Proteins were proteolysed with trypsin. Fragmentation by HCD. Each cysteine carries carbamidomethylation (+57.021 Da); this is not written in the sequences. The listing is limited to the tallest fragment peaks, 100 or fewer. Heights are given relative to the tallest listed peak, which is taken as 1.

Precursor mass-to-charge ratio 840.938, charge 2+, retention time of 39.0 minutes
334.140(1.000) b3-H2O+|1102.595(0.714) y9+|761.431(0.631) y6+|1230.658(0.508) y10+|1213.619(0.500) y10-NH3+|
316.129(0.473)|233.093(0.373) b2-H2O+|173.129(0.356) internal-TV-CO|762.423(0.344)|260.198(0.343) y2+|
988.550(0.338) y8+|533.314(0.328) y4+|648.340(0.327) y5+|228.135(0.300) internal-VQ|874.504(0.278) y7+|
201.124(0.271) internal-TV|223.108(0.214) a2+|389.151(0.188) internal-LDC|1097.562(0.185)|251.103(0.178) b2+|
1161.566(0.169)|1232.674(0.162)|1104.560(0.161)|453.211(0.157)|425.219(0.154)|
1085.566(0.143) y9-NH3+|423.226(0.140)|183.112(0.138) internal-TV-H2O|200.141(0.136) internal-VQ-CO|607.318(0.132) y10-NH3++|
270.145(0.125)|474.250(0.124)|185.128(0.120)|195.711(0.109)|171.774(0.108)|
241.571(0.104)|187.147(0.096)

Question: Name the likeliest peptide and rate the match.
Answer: YSTVQNNILDCILK
Match confidence: 99%

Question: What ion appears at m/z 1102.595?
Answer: m/z 1102.595 is assigned as y9+, that is, the last 9 residues (NNILDCILK), charge 1+.

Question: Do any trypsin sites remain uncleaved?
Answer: None.

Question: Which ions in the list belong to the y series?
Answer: y2, y4, y5, y6, y7, y8, y9 and y10.

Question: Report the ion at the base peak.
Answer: Ion b3-H2O+ is the peak at m/z 334.140: the first 3 residues (YST), charge 1+ after loss of water.